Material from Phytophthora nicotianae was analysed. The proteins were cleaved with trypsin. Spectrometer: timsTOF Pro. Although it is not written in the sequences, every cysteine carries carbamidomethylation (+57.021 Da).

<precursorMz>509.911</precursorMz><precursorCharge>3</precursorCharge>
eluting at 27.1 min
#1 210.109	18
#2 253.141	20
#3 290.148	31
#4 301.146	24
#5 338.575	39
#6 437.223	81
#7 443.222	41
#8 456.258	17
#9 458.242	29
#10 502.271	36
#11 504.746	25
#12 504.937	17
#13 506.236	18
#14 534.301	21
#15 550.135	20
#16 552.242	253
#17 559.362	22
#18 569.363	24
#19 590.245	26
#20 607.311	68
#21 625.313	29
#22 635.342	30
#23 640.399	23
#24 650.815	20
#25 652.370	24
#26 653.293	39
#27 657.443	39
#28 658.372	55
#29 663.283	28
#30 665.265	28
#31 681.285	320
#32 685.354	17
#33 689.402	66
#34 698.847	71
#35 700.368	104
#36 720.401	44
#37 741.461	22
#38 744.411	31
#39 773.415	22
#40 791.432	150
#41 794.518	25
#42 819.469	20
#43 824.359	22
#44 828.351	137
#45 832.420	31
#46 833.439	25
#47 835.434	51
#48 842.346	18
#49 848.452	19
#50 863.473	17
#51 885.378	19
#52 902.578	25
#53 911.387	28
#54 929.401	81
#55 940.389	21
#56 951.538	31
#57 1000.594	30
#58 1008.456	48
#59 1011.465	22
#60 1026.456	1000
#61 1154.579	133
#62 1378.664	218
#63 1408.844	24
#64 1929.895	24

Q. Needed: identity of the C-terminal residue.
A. Residue: arginine (R).

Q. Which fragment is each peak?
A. 290.148 [y2], 437.223 [y3], 552.242 [y4], 681.285 [y5], 828.351 [y6], 929.401 [y7], 1026.456 [y8], 698.847 [y11++], 502.271 [b4], 700.368 [b6], 210.109 [y3-H2O++], 663.283 [y5-H2O], 911.387 [y7-H2O], 1008.456 [y8-H2O], 625.313 [y10-H2O++], 1378.664 [y11-H2O], 590.245 [internal PTFED]

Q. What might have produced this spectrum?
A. MEIKPTFEDFDR
Conf.: 0.99